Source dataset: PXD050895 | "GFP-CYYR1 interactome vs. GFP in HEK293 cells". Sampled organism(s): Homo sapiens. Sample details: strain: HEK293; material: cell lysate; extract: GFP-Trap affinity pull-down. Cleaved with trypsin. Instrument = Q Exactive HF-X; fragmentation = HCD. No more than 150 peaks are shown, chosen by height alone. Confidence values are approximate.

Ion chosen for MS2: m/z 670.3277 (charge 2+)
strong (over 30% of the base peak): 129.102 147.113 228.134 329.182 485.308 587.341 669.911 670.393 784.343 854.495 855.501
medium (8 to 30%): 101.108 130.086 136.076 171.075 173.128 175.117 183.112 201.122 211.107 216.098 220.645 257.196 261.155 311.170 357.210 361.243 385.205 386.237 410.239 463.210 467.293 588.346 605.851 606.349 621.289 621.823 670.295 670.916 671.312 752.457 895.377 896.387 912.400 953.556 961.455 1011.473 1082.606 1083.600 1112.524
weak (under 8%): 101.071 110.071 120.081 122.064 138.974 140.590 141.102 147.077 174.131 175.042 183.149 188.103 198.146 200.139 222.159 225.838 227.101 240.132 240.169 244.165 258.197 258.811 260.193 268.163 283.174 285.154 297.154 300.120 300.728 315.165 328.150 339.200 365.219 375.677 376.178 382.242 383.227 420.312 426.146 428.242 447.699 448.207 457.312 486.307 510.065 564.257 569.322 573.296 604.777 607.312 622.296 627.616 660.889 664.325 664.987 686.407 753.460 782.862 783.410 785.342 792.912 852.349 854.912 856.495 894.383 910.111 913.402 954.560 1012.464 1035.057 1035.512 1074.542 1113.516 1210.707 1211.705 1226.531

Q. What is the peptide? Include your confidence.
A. INTVQYGTSDNK
Confidence: near certain
Next best: -

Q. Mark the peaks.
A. 101.071 Q immonium, 101.108 K immonium, 129.102 y1-18, 130.086 y1-17, 136.076 Y immonium, 147.113 y1, 200.139 a2, 211.107 b2-17, 228.134 b2, 261.155 y2, 297.154 int NTV-18, 311.170 b3-18, 315.165 int NTV, 329.182 b3, 376.178 y3, 410.239 b4-18, 428.242 b4, 447.699 y8-18^2, 463.210 y4, 564.257 y5, 604.777 y11-18^2, 621.289 y6, 622.296 y6 isotope, 784.343 y7, 785.342 y7 isotope, 894.383 y8-18, 895.377 y8-17, 896.387 y8-17 isotope, 912.400 y8, 913.402 y8 isotope, 1011.473 y9, 1112.524 y10
Apparently also in the isolation window: KKEVPAVPETLK (2+, m/z 669.90): 257.196 b2, 361.243 y3, 386.237 b3, 485.308 b4, 587.341 y5, 686.407 y6, 854.495 y8, 1082.606 y10, 1210.707 y11